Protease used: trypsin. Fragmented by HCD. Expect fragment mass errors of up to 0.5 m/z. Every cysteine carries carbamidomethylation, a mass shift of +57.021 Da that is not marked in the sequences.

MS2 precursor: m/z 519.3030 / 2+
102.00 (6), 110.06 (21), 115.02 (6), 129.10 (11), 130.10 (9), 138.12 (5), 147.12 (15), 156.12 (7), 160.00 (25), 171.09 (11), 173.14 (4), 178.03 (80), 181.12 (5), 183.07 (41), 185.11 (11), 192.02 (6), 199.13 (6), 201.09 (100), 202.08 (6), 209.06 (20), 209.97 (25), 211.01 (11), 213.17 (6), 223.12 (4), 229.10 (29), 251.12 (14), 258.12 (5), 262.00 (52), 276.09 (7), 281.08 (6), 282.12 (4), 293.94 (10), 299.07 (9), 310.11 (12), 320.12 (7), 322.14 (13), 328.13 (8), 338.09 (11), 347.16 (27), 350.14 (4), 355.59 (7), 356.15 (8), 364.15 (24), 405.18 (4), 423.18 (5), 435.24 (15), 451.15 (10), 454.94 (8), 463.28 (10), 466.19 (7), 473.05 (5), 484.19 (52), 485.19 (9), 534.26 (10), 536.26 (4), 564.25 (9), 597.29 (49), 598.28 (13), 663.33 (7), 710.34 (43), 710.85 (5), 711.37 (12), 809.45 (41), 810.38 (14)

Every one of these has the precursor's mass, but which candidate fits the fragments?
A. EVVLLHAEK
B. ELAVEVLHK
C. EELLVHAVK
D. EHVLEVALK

A, peptide EVVLLHAEK. For the b and y ions, the match counts are 13 for A, 2 for B, 3 for C and 2 for D.

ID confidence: 0.99
Interpreted peaks:
y1	147.12
y2	276.09
y3	347.16
y4	484.19
y5	597.29
y5++	299.07
y6	710.34
y7	809.45
y7++	405.18
y8++	454.94
b2	229.10
b3	328.13
y1-H2O	129.10
y2-H2O	258.12
y4-H2O	466.19
b3-H2O	310.11
b4-H2O	423.18
b5-H2O	536.26
a1	102.00
a2	201.09
immonium H	110.06
y4 isotope	485.19
y5 isotope	598.28
y7 isotope	810.38